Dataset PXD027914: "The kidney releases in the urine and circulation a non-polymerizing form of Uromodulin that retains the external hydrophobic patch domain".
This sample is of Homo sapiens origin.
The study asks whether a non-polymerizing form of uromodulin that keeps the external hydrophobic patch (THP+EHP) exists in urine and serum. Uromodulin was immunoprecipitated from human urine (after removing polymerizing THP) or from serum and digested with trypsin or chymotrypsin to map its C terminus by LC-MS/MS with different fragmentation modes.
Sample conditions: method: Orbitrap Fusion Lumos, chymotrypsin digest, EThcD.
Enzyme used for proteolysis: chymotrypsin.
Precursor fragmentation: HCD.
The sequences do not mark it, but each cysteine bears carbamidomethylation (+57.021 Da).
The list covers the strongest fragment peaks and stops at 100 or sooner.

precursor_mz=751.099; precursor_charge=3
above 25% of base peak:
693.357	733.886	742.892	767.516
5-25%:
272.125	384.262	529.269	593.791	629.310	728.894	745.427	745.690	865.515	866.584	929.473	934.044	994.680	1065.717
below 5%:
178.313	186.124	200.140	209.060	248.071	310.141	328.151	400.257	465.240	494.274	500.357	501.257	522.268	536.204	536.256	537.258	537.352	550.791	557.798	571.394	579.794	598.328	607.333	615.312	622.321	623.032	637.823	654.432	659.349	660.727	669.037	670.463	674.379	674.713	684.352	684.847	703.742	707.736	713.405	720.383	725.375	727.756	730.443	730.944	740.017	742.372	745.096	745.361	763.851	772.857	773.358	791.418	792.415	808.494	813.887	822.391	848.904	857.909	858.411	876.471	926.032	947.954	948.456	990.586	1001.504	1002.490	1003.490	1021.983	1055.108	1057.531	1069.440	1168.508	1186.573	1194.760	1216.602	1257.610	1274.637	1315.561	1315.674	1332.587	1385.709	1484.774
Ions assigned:
y4 500.357
y5 +A 571.394
y6 +V 670.463
y7 +P 767.516
y7^2 384.262
y8 +V 866.584
y9 +K 994.680
y10 +A 1065.717
y11 +E 1194.760
y13^2 +HQ 730.443
y14^2 +R 808.494
y15^2 +N 865.515
y16^2 +H 934.044
y17^2 +I 990.586
y17^3 660.727
y18^2 +E 1055.108
y18^3 703.742
b3 +AAE 272.125
b5 +IH 522.268
b7 +NR 792.415
b8 +H 929.473
b8^2 465.240
b9 +Q 1057.531
b9^2 529.269
b10 +E 1186.573
b10^2 593.791
b11 +A 1257.610
b11^2 629.310
b12 +K 1385.709
b12^2 693.357
b13 +V 1484.774
b13^2 742.892
b14^2 +P 791.418
b16^2 +VA 876.471
b12-H2O^2 684.352
b12-NH3^2 684.847
b13-H2O^2 733.886
a5 494.274
precursor-H2O^3 745.096
precursor-NH3^3 745.427
AK internal 200.140
PVAIR internal 537.352
y13^2 isotope 730.944
Candidate peptides: {"AAEIHNRHQEAKVPVAIRVL": "99%"}
Mods: none
Elemental formula: C99H167N33O27
Cleavages seen: 15 of 19
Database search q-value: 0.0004
Source protein: Cadherin-11 (CDH11, P55287)
Protein positions: 460-479
Neutral mass: 2250.275 Da
Residues whose order the peaks leave open: I17-L20